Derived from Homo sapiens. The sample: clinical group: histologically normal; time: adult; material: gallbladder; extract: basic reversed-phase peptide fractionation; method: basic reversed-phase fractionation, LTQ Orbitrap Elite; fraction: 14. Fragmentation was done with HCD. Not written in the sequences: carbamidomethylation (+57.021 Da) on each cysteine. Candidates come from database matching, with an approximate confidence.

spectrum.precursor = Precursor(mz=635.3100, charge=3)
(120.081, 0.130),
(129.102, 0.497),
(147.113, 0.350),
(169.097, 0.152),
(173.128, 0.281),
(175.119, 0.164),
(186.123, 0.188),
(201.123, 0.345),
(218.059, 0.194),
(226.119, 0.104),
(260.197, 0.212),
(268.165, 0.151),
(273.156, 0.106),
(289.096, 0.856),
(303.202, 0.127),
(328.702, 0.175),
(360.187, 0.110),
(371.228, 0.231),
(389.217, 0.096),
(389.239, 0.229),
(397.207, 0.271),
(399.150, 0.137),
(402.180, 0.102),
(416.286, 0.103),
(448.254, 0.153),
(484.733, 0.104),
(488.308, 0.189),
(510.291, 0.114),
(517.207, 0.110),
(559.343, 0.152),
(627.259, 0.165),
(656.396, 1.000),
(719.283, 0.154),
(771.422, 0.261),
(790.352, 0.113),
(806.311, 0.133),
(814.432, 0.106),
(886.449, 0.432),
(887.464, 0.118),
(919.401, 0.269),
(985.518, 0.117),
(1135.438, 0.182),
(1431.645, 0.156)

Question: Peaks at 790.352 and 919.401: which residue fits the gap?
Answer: The step is 129.049; glutamate (E) has residue mass 129.043 and matches it.

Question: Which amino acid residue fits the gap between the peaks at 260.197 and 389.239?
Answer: They sit 129.042 apart, and that matches glutamate (E) (residue mass 129.043).

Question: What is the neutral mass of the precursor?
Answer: That works out to 1902.908 Da: (m/z − 1.00728) × 3.

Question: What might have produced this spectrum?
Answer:
#1 ISSGKSDDEVDDPAVELK (high)

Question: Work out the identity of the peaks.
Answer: y(6) 656.396; y(1)-H2O 129.102; y(8) 886.449; y(1) 147.113; b(2) 201.123; a(2) 173.128; int PAVE 397.207; b(9) 919.401; y(7) 771.422; y(3)-H2O 371.228; y(3) 389.239; y(2) 260.197; y(4) 488.308; int GK 186.123; y(6)++ 328.702; y(13) 1431.645; y(5) 559.343; int PA 169.097; int PAV 268.165; int DDPA 399.150; y(9) 985.518; int PAVEL 510.291; b(8) 790.352; int SSGK 360.187; int SGK 273.156

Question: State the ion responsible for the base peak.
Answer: Peak at m/z 656.396, assigned y(6): the last 6 residues (PAVELK), charge 1+.

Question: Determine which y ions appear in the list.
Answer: y1, y2, y3, y4, y5, y6, y7, y8, y9 and y13.

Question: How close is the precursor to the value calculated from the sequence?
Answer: Calculated m/z: 635.3092; error: +1.2 ppm.